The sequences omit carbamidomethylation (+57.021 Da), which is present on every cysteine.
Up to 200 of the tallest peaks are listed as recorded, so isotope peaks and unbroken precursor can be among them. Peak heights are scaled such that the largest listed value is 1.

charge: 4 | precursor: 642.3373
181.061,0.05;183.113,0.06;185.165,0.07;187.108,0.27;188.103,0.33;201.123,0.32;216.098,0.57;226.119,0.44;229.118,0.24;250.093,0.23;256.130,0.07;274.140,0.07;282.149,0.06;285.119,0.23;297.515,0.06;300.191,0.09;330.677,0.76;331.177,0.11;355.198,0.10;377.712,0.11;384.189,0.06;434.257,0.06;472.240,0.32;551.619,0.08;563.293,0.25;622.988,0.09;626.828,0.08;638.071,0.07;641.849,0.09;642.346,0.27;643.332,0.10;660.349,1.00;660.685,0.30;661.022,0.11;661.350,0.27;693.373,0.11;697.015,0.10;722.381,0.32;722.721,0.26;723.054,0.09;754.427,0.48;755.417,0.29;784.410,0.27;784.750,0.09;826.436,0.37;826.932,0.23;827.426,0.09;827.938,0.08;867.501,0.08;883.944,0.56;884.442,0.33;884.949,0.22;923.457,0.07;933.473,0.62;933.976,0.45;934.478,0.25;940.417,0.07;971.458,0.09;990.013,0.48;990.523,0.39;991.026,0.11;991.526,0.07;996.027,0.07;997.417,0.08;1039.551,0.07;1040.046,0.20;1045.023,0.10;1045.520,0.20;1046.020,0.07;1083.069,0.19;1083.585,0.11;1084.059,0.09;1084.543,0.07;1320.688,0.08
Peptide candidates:
1) NTSVSVLVDGKERETYKPPYGAR, probability 0.99
Formula: C112H180N32O37 | Theoretical neutral mass: 2565.3187 Da | Share of listed intensity explained: 67% | Bond coverage: 11 of 22 | From protein: DNA-directed RNA polymerase subunit beta' (rpoC, Q9AAU1) | Species: Caulobacter vibrioides | Neutral mass: 2565.320 Da
Identified fragments: 187.108: int SV, 188.103: a2, 216.098: b2, 256.130: int SVS-H2O, 274.140: int SVS, 282.149: y5^2+, 285.119: b3-H2O, 300.191: int SVL, 330.677: y6^2+, 331.177: y6^2+ M+1, 384.189: b4-H2O, 563.293: y5, 638.071: prec-NH3^4+, 660.349: y6, 661.350: y6 M+1, 693.373: b13^2+, 722.381: y19^3+, 722.721: y19^3+ M+1, 723.054: y19^3+ M+2, 755.417: y20^3+, 784.410: y21^3+, 784.750: y21^3+ M+1, 826.436: y14^2+, 826.932: y14^2+ M+1, 883.944: y15^2+, 884.442: y15^2+ M+1, 884.949: y15^2+ M+2, 933.473: y16^2+, 933.976: y16^2+ M+1, 934.478: y16^2+ M+2, 990.013: y17^2+, 990.523: y17^2+ M+1, 991.026: y17^2+ M+2, 991.526: y17^2+ M+3, 1039.551: y18^2+, 1083.069: y19^2+, 1083.585: b11-NH3, 1320.688: y11-NH3

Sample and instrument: The sample is from Caulobacter vibrioides. Conditions of this sample: strain: NA1000 derivative; material: cells; extract: anti-FLAG co-immunoprecipitation after formaldehyde crosslinking. Proteolysis: trypsin. The measurements used Q Exactive Plus as the mass spectrometer and HCD for fragmentation.